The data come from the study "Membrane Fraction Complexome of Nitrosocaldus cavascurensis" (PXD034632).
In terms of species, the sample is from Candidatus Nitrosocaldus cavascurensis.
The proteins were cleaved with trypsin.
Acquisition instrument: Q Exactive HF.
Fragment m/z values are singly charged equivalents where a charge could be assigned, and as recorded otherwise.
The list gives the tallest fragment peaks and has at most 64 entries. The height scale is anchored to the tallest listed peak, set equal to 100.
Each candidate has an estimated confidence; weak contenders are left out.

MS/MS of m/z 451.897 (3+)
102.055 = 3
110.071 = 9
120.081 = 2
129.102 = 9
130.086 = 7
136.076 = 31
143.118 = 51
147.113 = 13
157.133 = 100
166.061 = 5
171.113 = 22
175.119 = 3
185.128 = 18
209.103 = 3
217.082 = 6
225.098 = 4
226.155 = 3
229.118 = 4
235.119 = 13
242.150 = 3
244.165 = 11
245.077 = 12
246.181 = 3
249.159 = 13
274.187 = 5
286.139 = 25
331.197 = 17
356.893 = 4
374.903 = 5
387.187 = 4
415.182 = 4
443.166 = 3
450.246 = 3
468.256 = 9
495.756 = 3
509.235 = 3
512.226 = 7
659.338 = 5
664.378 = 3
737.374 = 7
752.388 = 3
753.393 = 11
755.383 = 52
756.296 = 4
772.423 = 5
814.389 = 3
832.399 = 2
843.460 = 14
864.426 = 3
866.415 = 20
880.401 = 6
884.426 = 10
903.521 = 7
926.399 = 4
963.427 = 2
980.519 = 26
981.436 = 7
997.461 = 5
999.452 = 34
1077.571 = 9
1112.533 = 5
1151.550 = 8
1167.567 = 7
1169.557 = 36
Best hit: AIGLDEPW(+3.99)HSPK (0.90)
Calculated mass: 1352.6725 Da | Matched intensity: 70% | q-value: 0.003 | Stretches of unproven order: A1-I2, P7-W8
Ion assignments: 147.113 -> y1 +K, 244.165 -> y2 +P, 331.197 -> y3 +S, 468.256 -> y4 +H, 755.383 -> y6 +PW(+3.99), 884.426 -> y7 +E, 999.452 -> y8 +D, 1112.533 -> y9 +L, 1169.557 -> y10 +G, 185.128 -> b2 +AI, 242.150 -> b3 +G, 129.102 -> y1-H2O, 130.086 -> y1-NH3, 226.155 -> y2-H2O, 450.246 -> y4-H2O, 737.374 -> y6-H2O, 866.415 -> y7-H2O, 981.436 -> y8-H2O, 1151.550 -> y10-H2O, 157.133 -> a2, 143.118 -> internal IG-CO, 171.113 -> internal IG, 217.082 -> internal DE-CO, 225.098 -> internal HS, 229.118 -> internal LD, 245.077 -> internal DE, 286.139 -> internal GLD, 415.182 -> internal GLDE, 512.226 -> internal PW(+3.99)HS, 102.055 -> Imm-E, 110.071 -> Imm-H